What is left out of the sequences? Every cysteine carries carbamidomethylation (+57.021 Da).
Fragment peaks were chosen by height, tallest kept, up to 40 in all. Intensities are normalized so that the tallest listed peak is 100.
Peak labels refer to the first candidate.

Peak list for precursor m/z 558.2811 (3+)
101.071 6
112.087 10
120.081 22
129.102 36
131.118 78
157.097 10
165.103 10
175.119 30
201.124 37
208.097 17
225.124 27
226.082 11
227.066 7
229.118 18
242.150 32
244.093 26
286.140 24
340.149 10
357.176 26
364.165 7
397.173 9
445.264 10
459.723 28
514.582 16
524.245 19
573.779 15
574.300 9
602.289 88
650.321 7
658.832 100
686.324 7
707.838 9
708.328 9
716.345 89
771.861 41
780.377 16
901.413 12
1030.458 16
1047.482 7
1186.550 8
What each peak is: nothing assigned
Candidates, best first: none found

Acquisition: Digestion protease: trypsin. Acquired on Q Exactive Plus with HCD.